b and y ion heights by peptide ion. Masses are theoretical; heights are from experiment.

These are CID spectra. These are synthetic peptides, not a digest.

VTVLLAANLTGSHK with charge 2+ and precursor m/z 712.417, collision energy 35
284.172,3 (y2); 300.192,6 (b3); 371.204,7 (y3); 413.276,11 (b4);
414.222,2 (y8^2); 428.225,15 (y4); 449.741,2 (y9^2); 506.283,5 (y10^2);
526.360,7 (b5); 529.273,21 (y5); 562.825,20 (y11^2); 597.397,11 (b6);
612.359,25 (y12^2); 642.357,10 (y6); 662.883,11 (y13^2); 668.434,8 (b7);
756.400,39 (y7); 782.477,5 (b8); 827.437,62 (y8); 895.561,10 (b9);
898.474,100 (y9); 996.609,6 (b10); 1011.558,54 (y10); 1053.630,18 (b11);
1124.642,15 (y11); 1223.711,4 (y12); 1277.721,6 (b13)

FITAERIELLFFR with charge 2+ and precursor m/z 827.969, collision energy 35
261.160,5 (b2); 322.187,7 (y2); 362.207,4 (b3); 412.737,3 (y6^2);
416.240,2 (b7^2); 433.245,3 (b4); 469.256,26 (y3); 480.761,2 (b8^2);
537.303,8 (b9^2); 547.329,92 (y8^2); 562.287,3 (b5); 582.340,25 (y4);
611.851,6 (y9^2); 647.369,11 (y10^2); 667.379,5 (b11^2); 695.424,100 (y5);
697.893,21 (y11^2); 718.388,26 (b6); 740.914,5 (b12^2); 754.435,16 (y12^2);
824.466,1 (y6); 831.472,5 (b7); 937.551,48 (y7); 960.515,85 (b8);
1073.599,29 (b9); 1093.652,3 (y8); 1186.683,52 (b10); 1222.694,3 (y9);
1293.731,1 (y10); 1333.751,38 (b11); 1394.779,1 (y11); 1480.820,42 (b12);
1507.863,1 (y12)

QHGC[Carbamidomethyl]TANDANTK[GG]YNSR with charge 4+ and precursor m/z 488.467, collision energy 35
270.132,1 (y4^2); 328.134,18 (b6^2); 376.194,3 (y3); 385.156,2 (b7^2);
391.201,1 (y5^2); 432.869,13 (y10^3); 441.725,1 (y6^2); 442.669,4 (b8^2);
471.537,4 (b12^3); 498.746,3 (y7^2); 534.265,9 (y8^2); 539.257,9 (y4);
584.225,2 (b5); 585.733,1 (b11^2); 591.779,14 (y9^2); 648.800,100 (y10^2);
655.262,3 (b6); 684.319,3 (y11^2); 706.802,1 (b12^2)

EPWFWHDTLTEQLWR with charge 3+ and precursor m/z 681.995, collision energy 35
301.674,3 (y4^2); 361.198,100 (y2); 366.195,6 (y5^2); 416.719,42 (y6^2);
473.261,10 (y7^2); 474.282,58 (y3); 602.341,81 (y4); 606.777,29 (b9^2);
649.828,26 (y10^2); 657.301,3 (b10^2); 721.822,10 (b11^2); 731.383,58 (y5);
742.868,77 (y11^2); 816.402,42 (y12^2); 832.431,90 (y6); 842.394,16 (b13^2);
909.442,6 (y13^2); 935.433,6 (b14^2); 945.515,10 (y7)

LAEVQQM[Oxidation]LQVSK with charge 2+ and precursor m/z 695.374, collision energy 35
234.145,31 (y2); 314.171,26 (b3); 333.213,38 (y3); 361.199,2 (y6^2);
413.239,25 (b4); 425.229,4 (y7^2); 461.272,41 (y4); 489.258,13 (y8^2);
538.792,20 (y9^2); 541.298,21 (b5); 574.356,31 (y5); 603.313,33 (y10^2);
638.832,19 (y11^2); 669.357,18 (b6); 721.391,41 (y6); 816.392,18 (b7);
849.450,73 (y7); 929.476,30 (b8); 977.508,100 (y8); 1057.535,47 (b9);
1076.577,46 (y9); 1156.603,74 (b10); 1205.620,10 (y10); 1243.635,22 (b11);
1276.657,1 (y11)

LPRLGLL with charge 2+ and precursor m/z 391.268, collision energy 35
132.102,27 (y1); 211.144,4 (b2); 245.186,8 (y2); 269.179,2 (b5^2);
302.207,2 (y3); 325.721,29 (b6^2); 334.726,67 (y6^2); 367.245,9 (b3);
415.292,5 (y4); 480.329,5 (b4); 537.351,17 (b5); 571.393,18 (y5);
650.435,100 (b6); 668.445,55 (y6)

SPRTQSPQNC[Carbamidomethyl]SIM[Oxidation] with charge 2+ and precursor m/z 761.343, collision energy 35
279.137,15 (y2); 341.193,7 (b3); 366.169,7 (y3); 498.746,3 (b9^2);
526.200,12 (y4); 570.299,38 (b5); 578.762,17 (b10^2); 622.278,23 (b11^2);
640.243,14 (y5); 657.331,100 (b6); 669.300,54 (y11^2); 678.820,96 (b12^2);
717.827,5 (y12^2); 865.354,84 (y7); 882.443,19 (b8); 952.386,32 (y8);
996.486,30 (b9); 1156.516,19 (b10); 1181.493,8 (y10); 1243.548,13 (b11);
1356.632,15 (b12)

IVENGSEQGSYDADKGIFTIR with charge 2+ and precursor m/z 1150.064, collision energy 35
389.251,7 (y3); 456.245,1 (b4); 513.267,2 (b5); 536.319,25 (y4);
600.299,1 (b6); 649.403,8 (y5); 693.357,3 (y12^2); 706.425,49 (y6);
721.867,3 (y13^2); 729.341,5 (b7); 785.897,5 (y14^2); 834.520,100 (y7);
850.418,6 (y15^2); 857.400,6 (b8); 893.934,10 (y16^2); 914.421,6 (b9);
922.445,24 (y17^2); 949.547,22 (y8); 955.942,2 (b18^2); 979.466,58 (y18^2);
1001.453,4 (b10); 1020.584,84 (y9); 1043.987,52 (y19^2); 1063.008,3 (b20^2);
1093.522,14 (y20^2); 1135.611,24 (y10); 1164.517,4 (b11); 1279.544,17 (b12);
1298.674,25 (y11); 1350.581,5 (b13); 1385.706,18 (y12); 1442.727,53 (y13);
1465.608,18 (b14); 1570.786,19 (y14); 1593.703,5 (b15); 1650.724,4 (b16);
1699.829,8 (y15); 1763.808,12 (b17); 1786.861,4 (y16); 1843.882,4 (y17);
1910.877,3 (b18); 1957.925,2 (y18)

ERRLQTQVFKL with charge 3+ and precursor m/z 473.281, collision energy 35
260.197,4 (y2); 392.725,3 (b6^2); 407.265,4 (y3); 442.252,2 (b3);
456.754,7 (b7^2); 506.334,24 (y4); 566.846,13 (y9^2); 579.823,100 (b9^2);
643.870,90 (b10^2); 644.896,24 (y10^2)

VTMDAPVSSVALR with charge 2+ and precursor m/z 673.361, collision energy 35
201.123,1 (b2); 288.203,6 (y2); 359.240,7 (y3); 414.751,2 (y8^2);
447.191,7 (b4); 450.269,2 (y9^2); 458.309,32 (y4); 518.228,23 (b5);
545.341,10 (y5); 573.303,29 (y11^2); 615.281,2 (b6); 623.827,5 (y12^2);
632.373,10 (y6); 714.349,4 (b7); 731.441,4 (y7); 801.381,2 (b8);
828.494,100 (y8); 888.413,18 (b9); 899.531,14 (y9); 987.482,2 (b10);
1014.558,15 (y10); 1058.519,2 (b11); 1145.598,13 (y11); 1171.603,3 (b12)

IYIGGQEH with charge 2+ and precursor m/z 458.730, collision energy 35
277.155,53 (b2); 320.656,6 (y6^2); 390.239,14 (b3); 402.188,3 (y7^2);
447.260,3 (b4); 470.199,5 (y4); 527.221,41 (y5); 640.305,100 (y6);
803.368,4 (y7)

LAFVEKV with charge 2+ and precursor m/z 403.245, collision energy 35
118.086,2 (y1); 185.128,36 (b2); 246.181,2 (y2); 311.184,22 (y5^2);
332.197,10 (b3); 344.705,5 (b6^2); 346.703,1 (y6^2); 375.224,12 (y3);
431.265,4 (b4); 474.292,20 (y4); 560.308,5 (b5); 621.361,100 (y5);
688.403,11 (b6); 692.398,9 (y6)

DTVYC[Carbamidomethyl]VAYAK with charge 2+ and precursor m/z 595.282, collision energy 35
217.082,9 (b2); 218.150,7 (y2); 276.163,1 (y5^2); 316.150,13 (b3);
356.178,4 (y6^2); 381.213,44 (y3); 437.710,10 (y7^2); 452.250,16 (y4);
479.214,15 (b4); 487.244,37 (y8^2); 537.768,12 (y9^2); 551.319,19 (y5);
639.244,9 (b5); 711.349,43 (y6); 738.313,8 (b6); 809.350,30 (b7);
874.413,100 (y7); 972.413,9 (b8); 973.481,30 (y8); 1043.450,9 (b9)